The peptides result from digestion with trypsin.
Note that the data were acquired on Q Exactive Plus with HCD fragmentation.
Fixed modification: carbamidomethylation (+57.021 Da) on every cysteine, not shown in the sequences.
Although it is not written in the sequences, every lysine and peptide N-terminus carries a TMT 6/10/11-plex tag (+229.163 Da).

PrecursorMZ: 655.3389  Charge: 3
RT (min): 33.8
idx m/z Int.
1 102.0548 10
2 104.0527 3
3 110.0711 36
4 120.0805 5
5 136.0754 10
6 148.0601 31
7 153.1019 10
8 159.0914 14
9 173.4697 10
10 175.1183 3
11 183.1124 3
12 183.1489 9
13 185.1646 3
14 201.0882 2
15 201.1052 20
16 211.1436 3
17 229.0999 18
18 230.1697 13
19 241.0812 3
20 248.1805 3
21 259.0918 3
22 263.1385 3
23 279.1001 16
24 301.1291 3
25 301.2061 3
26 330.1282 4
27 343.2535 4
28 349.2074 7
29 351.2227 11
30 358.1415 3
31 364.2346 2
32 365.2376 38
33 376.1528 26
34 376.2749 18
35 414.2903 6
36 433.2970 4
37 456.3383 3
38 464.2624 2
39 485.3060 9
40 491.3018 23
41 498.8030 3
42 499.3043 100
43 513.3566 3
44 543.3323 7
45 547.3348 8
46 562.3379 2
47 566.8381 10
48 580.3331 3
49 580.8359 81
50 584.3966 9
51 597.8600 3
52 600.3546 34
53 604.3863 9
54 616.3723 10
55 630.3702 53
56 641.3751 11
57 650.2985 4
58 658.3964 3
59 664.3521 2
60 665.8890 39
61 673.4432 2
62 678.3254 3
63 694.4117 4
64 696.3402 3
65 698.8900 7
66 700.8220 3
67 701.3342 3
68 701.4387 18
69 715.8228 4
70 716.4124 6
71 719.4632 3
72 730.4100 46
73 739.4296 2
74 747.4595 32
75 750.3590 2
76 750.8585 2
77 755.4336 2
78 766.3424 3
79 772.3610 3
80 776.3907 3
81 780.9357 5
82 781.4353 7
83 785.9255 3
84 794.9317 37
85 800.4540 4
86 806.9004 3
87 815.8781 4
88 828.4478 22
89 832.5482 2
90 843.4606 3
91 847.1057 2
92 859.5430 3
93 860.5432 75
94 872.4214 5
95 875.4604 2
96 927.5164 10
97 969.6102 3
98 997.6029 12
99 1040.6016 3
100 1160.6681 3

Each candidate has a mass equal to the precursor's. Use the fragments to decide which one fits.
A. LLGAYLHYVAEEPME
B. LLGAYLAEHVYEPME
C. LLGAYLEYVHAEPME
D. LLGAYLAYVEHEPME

(A)

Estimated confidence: 99%
Peak labels: b7^2 (499.3043), b8^2 (580.8359), b6 (860.5432), b9^2 (630.3702), b11^2 (730.4100), b10^2 (665.8890), b12^2 (794.9317), imm. H (110.0711), b5 (747.4595), y1 (148.0601), y3 (376.1528), int. PM-28 (201.1052), int. PM (229.0999), y2 (279.1001), cleaved tag (230.1697), b7 (997.6029), imm. Y (136.0754), imm. E (102.0548), b4 (584.3966), b1 (343.2535), int. AEE (330.1282), b13^2 (843.4606), int. HY (301.1291), imm. M (104.0527), b2 (456.3383), int. EE (259.0918), a5 (719.4632), b8 (1160.6681), int. YV (263.1385), b12-18^2 (785.9255), b3 (513.3566), int. EE-18 (241.0812), a7 (969.6102), y3-18 (358.1415), int. AE (201.0882), a6 (832.5482)